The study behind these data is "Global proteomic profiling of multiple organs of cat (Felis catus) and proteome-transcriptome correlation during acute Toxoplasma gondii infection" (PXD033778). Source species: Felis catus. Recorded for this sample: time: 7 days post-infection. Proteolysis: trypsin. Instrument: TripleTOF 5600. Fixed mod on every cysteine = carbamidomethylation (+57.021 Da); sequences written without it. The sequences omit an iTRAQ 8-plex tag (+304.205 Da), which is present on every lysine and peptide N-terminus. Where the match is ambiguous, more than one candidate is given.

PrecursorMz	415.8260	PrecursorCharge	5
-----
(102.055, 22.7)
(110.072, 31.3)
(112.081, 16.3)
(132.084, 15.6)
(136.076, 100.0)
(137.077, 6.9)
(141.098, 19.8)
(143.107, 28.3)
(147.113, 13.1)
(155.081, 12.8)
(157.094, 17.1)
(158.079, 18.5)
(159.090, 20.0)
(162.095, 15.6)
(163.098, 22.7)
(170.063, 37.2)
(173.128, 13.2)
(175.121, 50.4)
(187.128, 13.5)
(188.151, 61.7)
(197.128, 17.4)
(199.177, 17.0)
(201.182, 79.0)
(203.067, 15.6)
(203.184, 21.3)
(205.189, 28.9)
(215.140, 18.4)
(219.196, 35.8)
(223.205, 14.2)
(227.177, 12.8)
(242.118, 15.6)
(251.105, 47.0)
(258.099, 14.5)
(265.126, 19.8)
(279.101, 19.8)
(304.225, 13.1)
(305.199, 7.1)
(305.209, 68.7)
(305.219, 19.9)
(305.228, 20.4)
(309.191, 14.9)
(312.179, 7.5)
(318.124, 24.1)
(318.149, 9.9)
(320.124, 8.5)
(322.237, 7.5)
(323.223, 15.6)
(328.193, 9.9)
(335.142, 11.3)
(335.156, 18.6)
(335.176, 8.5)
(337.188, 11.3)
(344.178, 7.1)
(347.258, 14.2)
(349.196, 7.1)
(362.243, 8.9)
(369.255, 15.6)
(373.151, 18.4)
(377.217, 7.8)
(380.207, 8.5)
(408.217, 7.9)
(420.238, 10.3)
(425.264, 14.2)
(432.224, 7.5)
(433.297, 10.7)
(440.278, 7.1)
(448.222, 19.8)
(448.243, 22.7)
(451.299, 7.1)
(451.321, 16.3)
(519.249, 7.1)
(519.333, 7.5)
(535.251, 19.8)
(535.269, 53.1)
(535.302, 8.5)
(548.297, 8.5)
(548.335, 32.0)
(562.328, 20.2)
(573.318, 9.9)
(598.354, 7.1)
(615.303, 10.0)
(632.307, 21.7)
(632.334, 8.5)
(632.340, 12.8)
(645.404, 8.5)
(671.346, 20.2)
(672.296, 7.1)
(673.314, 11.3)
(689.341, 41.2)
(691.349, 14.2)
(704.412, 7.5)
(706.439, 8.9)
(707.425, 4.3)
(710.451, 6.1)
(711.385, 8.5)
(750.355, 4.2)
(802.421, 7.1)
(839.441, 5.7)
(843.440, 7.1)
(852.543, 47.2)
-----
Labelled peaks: 102.055 (immonium E); 136.076 (immonium Y); 175.121 (y1); 318.124 (y2-17); 335.156 (y2); 369.255 (b1^2+); 535.269 (y4); 615.303 (y5-17); 632.307 (y5); 689.341 (y6); 802.421 (y7); 852.543 (b2)
Plausible peptides:
1) KDYEEIGPSICR 99%
Theoretical neutral mass: 2074.0978 Da
Share of listed intensity explained: 22%
Bonds covered: 8 of 11
Precursor neutral mass: 2074.094 Da
Order taken from the database: Y3-E5, S9-I10